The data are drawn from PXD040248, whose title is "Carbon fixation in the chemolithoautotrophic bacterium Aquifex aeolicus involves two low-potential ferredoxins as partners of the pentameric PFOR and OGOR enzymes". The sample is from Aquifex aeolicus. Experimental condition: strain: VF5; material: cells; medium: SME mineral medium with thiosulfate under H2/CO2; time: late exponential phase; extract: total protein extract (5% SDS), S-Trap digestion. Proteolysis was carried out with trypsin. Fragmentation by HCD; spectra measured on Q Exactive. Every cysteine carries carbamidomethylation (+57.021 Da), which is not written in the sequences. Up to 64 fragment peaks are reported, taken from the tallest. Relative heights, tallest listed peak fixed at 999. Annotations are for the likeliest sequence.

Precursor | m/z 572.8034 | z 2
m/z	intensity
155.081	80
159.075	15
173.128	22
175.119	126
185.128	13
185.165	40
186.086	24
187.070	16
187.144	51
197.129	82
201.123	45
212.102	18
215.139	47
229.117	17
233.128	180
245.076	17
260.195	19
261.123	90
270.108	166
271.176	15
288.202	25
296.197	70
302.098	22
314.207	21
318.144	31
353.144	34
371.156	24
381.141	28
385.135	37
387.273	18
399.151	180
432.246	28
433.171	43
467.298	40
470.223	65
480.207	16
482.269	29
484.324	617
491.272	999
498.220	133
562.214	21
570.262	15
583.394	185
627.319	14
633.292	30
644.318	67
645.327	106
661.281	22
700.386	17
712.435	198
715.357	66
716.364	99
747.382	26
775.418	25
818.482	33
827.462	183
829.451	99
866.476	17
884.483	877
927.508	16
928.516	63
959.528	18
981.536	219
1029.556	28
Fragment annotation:
155.081,int. PG
175.119,y_1
197.129,int. VP
201.123,int. EV-CO
229.117,int. EV
233.128,a_2
245.076,int. DE
261.123,b_2
270.108,int. PGD
271.176,y_2-NH3
288.202,y_2
296.197,int. VPV
302.098,int. GDE
318.144,b_3
387.273,y_3
399.151,int. PGDE
433.171,b_4
467.298,y_4-NH3
482.269,y_9-H2O++
484.324,y_4
491.272,y_9++
498.220,int. PGDEV
562.214,b_5
583.394,y_5
633.292,a_6
661.281,b_6
712.435,y_6
827.462,y_7
866.476,y_8-H2O
884.483,y_8
981.536,y_9
ID: YPGDEVPVIR
Reliability: very high, 99%
Precursor mass error: -0.2 ppm
Matched intensity: 80%
Protein: Elongation factor Tu (tufA, O66429)
Protein positions: 167-176
Species: Aquifex aeolicus